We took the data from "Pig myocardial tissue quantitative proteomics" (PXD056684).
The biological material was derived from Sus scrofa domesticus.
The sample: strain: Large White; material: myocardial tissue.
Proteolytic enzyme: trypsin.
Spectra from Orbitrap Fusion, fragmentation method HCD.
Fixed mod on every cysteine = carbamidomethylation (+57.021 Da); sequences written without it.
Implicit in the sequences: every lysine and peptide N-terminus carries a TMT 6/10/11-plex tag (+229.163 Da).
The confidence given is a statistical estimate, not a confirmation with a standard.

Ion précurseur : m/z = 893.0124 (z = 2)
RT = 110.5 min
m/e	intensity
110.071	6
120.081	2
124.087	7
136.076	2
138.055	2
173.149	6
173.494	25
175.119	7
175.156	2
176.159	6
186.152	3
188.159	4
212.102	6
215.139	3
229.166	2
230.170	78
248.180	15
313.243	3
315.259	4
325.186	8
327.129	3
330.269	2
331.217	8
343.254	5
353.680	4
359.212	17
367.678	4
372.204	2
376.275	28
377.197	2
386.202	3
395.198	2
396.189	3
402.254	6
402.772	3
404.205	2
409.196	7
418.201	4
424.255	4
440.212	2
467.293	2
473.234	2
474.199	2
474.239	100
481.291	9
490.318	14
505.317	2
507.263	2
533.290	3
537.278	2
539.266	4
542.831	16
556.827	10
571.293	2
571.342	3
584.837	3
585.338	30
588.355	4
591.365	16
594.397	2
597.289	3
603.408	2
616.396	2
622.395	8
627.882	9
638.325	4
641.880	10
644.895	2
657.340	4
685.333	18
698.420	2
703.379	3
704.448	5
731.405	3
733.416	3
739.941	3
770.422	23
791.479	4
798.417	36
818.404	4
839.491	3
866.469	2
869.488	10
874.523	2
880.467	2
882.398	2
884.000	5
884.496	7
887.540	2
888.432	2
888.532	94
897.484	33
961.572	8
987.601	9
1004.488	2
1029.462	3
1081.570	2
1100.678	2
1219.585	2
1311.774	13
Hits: {"EDPNLVPSITNK": "near certain"}
Formula: C73[13C]8H135N17[15N]2O25
Bond coverage: 11 of 11
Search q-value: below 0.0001
Taxon: Sus scrofa
Ion assignments:
376.275 → y1
490.318 → y2
591.365 → y3
704.448 → y4
791.479 → y5
888.532 → y6
987.601 → y7
1100.678 → y8
1311.774 → y10
359.212 → b1
474.239 → b2
571.293 → b3
685.333 → b4
798.417 → b5
897.484 → b6
1081.570 → b8
880.467 → b6-NH3
331.217 → a1
657.340 → a4
770.422 → a5
869.488 → a6
884.000 → precursor-H2O²⁺
884.496 → precursor-NH3²⁺
212.102 → int. PN
215.139 → int. IT
325.186 → int. PNL
327.129 → int. DPN
424.255 → int. PNLV
440.212 → int. DPNL
230.170 → tag ion